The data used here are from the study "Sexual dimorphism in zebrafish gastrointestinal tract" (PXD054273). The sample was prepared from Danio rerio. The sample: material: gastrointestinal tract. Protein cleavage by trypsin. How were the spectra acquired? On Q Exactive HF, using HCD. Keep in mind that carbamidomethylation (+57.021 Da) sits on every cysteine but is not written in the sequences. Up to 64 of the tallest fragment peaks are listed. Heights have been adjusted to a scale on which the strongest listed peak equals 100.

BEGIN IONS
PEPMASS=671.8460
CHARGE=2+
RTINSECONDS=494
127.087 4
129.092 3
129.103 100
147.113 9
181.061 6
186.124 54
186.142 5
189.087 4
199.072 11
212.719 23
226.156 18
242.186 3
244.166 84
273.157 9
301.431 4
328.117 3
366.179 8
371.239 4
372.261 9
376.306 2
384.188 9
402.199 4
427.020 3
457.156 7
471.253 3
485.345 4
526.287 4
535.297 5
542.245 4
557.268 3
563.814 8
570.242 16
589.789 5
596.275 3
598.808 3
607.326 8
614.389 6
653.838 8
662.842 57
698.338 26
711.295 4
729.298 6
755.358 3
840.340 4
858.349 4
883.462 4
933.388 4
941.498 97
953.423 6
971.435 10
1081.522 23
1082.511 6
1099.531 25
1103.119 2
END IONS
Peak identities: 147.11 y1 +K; 244.17 y2 +P; 372.26 y3 +K; 485.35 y4 +L; 614.39 y5 +E; 941.50 y8 +PDD; 471.25 y8++; 535.30 y9++ +K; 563.81 y10++ +G; 607.33 y11++ +S; 402.20 b4; 858.35 b8; 971.44 b9 +L; 1099.53 b10 +K; 129.10 y1-H2O; 226.16 y2-H2O; 598.81 y11-NH3++; 199.07 b2-H2O; 384.19 b4-H2O; 596.28 b6-H2O; 711.30 b7-H2O; 840.34 b8-H2O; 953.42 b9-H2O; 1081.52 b10-H2O; 1082.51 b10-NH3; 589.79 b11-H2O++; 189.09 a2; 662.84 parent-H2O++; 186.12 int. GK; 242.19 int. LK; 273.16 int. SGK; 328.12 int. PDD; 457.16 int. PDDE; 570.24 int. PDDEL; 698.34 int. PDDELK
Sequence: ESGKPDDELKPK
Certainty: 0.99
Elemental formula: C57H95N15O22
Calculated mass: 1341.6776 Da
Explained intensity: 87%
Bonds covered: 9 of 11
Taxon: Danio rerio
Measured neutral mass: 1341.677 Da
Specificity: one end was not made by the enzyme